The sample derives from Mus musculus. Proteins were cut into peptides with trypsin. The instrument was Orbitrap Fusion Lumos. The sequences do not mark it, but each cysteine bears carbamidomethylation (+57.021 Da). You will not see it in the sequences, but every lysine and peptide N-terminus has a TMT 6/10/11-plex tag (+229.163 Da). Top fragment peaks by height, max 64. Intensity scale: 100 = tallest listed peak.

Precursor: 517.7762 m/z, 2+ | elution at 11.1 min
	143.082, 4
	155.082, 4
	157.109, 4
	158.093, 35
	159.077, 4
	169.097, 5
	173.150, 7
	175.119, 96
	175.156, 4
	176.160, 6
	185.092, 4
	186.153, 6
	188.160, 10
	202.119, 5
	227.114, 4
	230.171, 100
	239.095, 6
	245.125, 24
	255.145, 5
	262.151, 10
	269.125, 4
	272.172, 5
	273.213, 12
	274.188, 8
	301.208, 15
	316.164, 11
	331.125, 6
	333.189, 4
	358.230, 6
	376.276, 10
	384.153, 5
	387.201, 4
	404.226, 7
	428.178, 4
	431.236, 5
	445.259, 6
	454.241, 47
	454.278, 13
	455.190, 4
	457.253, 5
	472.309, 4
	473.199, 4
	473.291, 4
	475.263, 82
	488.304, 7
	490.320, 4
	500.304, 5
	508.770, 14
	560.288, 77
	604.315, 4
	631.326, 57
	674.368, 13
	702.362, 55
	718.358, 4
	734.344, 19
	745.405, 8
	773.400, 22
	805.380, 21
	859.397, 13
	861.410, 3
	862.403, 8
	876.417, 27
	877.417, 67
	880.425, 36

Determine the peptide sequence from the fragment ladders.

With m/z 517.7762 and charge 2+, the precursor has a neutral mass of 1033.538 Da.

y fragments, read from the C-terminus, starting with one water and one proton (19.018):
y1 175.119: +156.101 = R
y2 262.151: +87.032 = S
y3 333.189: +71.038 = A
y4 404.226: +71.037 = A
y5 475.263: +71.037 = A
y(n) 734.344: +259.081 = tentatively C(+57.02) + V, or M + Q, order unknown
Subtracting the last y ion from MH+: 300.20 = A with the terminal +229.16

The b ladder begins at 1.007 (a proton) and is read from the N-terminus:
b1 301.208: +300.201 = A with the terminal +229.16
b2 358.230: +57.022 = G
b3 445.259: +87.029 = S
b4 560.288: +115.029 = D
b5 631.326: +71.038 = A
b6 702.362: +71.036 = A
b7 773.400: +71.038 = A
What remains between the final b ion and the whole peptide (MH+, less water)? 243.13 = tentatively R + S, order unknown

Matched peptide: AGSDAAASR. Calculated mass: 1033.536 Da.

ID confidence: 99%
What each peak is: 230.17 [whole tag] | 175.12 [y1] | 475.26 [y5] | 560.29 [b4] | 631.33 [b5] | 702.36 [b6] | 158.09 [y1-NH3] | 245.13 [y2-NH3] | 773.40 [b7] | 734.34 [y8] | 301.21 [b1] | 508.77 [parent-H2O++] | 674.37 [a6] | 273.21 [a1] | 316.16 [y3-NH3] | 262.15 [y2] | 745.41 [a7] | 404.23 [y4] | 445.26 [b3] | 331.13 [int GSDA] | 358.23 [b2] | 457.25 [y5-H2O] | 159.08 [int AS] | 387.20 [y4-NH3] | 333.19 [y3] | 157.11 [y1-H2O] | 143.08 [int AA]